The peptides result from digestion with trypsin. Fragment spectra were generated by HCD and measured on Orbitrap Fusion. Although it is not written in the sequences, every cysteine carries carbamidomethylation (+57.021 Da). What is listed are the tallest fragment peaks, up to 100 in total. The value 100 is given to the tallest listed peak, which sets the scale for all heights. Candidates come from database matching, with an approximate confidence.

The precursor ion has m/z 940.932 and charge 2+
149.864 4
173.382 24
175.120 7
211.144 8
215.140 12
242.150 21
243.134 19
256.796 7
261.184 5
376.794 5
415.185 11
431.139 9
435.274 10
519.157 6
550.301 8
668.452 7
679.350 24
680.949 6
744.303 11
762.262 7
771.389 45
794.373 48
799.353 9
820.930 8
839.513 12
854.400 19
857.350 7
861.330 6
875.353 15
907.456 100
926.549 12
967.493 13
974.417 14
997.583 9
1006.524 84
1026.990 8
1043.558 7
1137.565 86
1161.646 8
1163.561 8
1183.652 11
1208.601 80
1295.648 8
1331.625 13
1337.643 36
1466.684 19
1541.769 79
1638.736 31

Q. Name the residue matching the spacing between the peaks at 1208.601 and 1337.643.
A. A residue mass of 129.043, that of glutamate (E), matches the observed gap of 129.042.

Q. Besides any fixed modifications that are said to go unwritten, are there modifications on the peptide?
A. Yes, modified as follows: deamidation on Q2.

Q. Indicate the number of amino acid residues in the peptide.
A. Its length is 16 residues.

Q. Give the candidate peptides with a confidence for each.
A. LQ[Deamidated]GDEEAMVLDEDFLR
Match confidence: 98%
Next best: none in contention

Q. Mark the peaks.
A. 907.456 -> y7+, 1137.565 -> y9+, 1006.524 -> y8+, 1208.601 -> y10+, 794.373 -> y6+, 1337.643 -> y11+, 1638.736 -> y14+, 679.350 -> y5+, 1466.684 -> y12+, 243.134 -> b2+, 875.353 -> b8+, 974.417 -> b9+, 215.140 -> a2+, 744.303 -> b7+, 415.185 -> b4+, 435.274 -> y3+, 550.301 -> y4+, 175.120 -> y1+